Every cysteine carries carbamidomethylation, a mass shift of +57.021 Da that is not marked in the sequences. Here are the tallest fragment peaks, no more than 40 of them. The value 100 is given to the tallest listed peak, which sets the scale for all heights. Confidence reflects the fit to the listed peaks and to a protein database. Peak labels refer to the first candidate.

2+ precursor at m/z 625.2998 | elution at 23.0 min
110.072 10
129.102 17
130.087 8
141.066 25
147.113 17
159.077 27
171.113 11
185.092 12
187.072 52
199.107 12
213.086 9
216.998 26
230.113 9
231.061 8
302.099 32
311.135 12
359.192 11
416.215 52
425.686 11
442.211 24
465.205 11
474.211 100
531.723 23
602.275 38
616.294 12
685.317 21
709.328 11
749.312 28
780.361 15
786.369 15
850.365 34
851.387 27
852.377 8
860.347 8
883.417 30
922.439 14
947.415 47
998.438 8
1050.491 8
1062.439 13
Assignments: 947.42 = b10, 851.39 = y8, 780.36 = y7, 922.44 = y9, 616.29 = p-H2O++, 311.14 = b3-NH3, 709.33 = y6, 1050.49 = y10
Likeliest peptide: QAQAAAEGGYQR
Probability: 99%
Elemental formula: C51H80N18O19; Error: +0.3 ppm; Taxon: Homo sapiens; Observed mass: 1248.585 Da; Stretches of unproven order: Q1-A2, E7-Y10, Q11-R12
Another precursor seems to contribute: ADDPTM(ox)GEGPDK, charge 2, m/z 624.76; its peaks: 147.11 = y1, 187.07 = b2, 302.10 = b3, 359.19 = y3, 416.22 = y4, 602.28 = y6, 749.31 = y7, 1062.44 = y10

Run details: Organism(s): Homo sapiens. Cleavage enzyme: trypsin. MS2 spectra: HCD, acquired on Q Exactive HF.